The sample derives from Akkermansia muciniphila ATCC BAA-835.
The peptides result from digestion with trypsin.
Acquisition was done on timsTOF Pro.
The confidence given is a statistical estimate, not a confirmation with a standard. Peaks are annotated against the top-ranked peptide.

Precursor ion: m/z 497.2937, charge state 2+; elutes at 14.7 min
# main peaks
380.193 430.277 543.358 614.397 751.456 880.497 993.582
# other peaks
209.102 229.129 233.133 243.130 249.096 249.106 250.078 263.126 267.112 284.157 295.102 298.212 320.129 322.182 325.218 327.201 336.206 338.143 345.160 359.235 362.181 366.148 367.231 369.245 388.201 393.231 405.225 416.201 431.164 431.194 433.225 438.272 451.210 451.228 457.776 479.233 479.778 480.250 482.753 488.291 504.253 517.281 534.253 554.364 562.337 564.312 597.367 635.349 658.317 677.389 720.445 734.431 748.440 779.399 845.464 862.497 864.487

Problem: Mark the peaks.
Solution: 209.102 is internal HA, 229.129 is y2-17, 243.130 is b2, 298.212 is internal LAL, 338.143 is internal EHA, 359.235 is y3, 362.181 is b3-18, 380.193 is b3, 430.277 is y4, 451.228 is b4, 488.291 is precursor-18^2+, 543.358 is y5, 564.312 is b5, 597.367 is y6-17, 614.397 is y6, 635.349 is b6, 734.431 is y7-17, 748.440 is b7, 751.456 is y7, 862.497 is y8-18, 880.497 is y8, 993.582 is precursor

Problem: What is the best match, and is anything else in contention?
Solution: LEHALALAR (99%)

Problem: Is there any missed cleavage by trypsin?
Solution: No missed cleavages.

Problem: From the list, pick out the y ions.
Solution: y3, y4, y5, y6, y7 and y8.

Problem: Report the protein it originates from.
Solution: GreA/GreB family elongation factor (Amuc_0531, B2UNZ9), residues 520 to 528.